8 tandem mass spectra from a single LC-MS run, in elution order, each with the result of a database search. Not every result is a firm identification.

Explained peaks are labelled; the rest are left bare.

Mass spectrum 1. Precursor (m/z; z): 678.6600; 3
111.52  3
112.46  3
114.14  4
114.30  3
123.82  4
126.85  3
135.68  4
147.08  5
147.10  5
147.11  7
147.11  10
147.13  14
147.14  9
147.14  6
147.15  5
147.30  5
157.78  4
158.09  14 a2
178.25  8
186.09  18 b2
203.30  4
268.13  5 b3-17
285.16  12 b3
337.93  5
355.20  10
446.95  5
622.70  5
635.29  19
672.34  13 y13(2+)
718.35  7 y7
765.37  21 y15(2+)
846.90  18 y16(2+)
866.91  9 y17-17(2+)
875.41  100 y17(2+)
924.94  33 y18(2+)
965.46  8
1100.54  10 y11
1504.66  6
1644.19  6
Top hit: NAVGYGESRPVADNATAEGR
Reliability: 90%
Other candidates: none in contention
PTMs: none | Error: +0.9 ppm | Backbone bonds with an ion: 7 of 19 | Termini: one end was not made by the enzyme

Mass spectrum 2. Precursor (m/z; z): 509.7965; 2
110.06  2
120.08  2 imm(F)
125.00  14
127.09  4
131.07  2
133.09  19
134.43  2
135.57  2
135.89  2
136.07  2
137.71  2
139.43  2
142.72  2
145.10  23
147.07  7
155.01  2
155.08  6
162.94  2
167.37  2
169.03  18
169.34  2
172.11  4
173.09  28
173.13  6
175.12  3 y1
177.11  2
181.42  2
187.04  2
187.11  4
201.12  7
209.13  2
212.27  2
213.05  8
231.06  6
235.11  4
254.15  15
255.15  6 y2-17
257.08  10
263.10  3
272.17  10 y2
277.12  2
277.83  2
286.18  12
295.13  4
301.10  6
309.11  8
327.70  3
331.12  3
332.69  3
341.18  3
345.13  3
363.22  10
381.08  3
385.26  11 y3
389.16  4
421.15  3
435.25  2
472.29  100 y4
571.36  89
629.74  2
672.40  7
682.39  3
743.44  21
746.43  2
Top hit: REFLSLPR isolated at M+1
Reliability: 90%
Other candidates: none in contention
PTMs: none | Backbone bonds with an ion: 4 of 7

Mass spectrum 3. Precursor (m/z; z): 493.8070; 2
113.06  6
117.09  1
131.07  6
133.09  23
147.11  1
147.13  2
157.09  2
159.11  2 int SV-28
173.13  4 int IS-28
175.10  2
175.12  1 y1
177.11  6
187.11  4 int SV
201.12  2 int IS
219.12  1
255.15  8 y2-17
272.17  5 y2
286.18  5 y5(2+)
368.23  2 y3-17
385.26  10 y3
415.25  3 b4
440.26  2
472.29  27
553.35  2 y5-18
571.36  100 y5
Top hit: TLISSVIPR isolated at M+1
Reliability: 90%
Other candidates: none in contention
PTMs: none | Backbone bonds with an ion: 4 of 8

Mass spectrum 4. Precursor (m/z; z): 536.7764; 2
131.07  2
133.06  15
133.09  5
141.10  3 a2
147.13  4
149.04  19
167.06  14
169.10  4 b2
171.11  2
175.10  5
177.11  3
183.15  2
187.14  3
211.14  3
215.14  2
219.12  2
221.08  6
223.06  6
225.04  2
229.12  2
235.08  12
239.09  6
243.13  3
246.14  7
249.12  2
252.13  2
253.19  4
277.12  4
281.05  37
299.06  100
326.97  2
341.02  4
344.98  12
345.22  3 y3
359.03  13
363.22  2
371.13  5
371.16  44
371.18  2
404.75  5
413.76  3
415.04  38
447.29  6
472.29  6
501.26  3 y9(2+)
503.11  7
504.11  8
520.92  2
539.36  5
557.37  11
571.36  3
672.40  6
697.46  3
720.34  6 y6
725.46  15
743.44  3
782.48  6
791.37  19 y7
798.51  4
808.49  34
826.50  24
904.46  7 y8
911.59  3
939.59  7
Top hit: APIAMEDGLR
Reliability: 70%
Other candidates: none in contention

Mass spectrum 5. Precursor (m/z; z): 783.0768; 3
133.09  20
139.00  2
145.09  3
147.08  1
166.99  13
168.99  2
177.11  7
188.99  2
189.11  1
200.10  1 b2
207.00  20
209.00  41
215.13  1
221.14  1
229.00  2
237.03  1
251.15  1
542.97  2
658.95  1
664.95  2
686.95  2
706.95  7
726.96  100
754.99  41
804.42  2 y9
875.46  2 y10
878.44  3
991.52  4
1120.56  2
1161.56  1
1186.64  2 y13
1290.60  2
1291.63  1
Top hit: AQITITGESSATPTIAGTLGNSAGK isolated at M+1
Reliability: 60%
Other candidates: none in contention

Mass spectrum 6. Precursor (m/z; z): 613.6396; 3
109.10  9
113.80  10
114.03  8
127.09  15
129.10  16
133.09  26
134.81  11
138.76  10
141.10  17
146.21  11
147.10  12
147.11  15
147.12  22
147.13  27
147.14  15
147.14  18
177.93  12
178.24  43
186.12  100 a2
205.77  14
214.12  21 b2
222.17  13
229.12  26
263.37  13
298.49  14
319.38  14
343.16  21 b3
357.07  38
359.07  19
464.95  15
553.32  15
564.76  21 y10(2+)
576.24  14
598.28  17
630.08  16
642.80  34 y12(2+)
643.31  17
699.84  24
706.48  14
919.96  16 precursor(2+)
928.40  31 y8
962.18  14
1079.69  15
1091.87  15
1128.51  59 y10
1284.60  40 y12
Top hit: NVEVIGVSIDSHFTHNA
Reliability: 80%
Other candidates: none in contention

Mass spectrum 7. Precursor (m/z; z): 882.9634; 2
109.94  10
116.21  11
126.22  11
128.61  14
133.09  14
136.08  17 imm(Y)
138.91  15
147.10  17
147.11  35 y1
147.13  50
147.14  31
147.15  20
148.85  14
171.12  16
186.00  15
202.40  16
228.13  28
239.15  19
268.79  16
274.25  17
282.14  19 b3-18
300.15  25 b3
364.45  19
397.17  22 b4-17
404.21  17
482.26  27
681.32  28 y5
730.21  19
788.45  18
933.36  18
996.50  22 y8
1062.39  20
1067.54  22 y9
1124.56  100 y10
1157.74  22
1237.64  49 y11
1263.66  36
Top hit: GELNLIGATTLNEYQK isolated at M+1
Reliability: 90%
Other candidates: none in contention
PTMs: none | Backbone bonds with an ion: 7 of 15

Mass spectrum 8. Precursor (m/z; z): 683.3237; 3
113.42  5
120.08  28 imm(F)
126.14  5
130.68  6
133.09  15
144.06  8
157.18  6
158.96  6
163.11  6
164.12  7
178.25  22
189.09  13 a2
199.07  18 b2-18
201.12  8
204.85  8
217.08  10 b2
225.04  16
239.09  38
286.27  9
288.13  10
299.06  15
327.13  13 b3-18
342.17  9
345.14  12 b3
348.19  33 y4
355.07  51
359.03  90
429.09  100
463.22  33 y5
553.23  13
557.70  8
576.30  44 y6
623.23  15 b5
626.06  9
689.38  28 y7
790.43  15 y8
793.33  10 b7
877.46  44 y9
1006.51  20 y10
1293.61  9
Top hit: DTQYDIGFTESTLLDGSGK isolated at M+1
Reliability: 99%
Other candidates: none in contention
PTMs: none | Backbone bonds with an ion: 11 of 18

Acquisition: Cleavage enzyme: trypsin.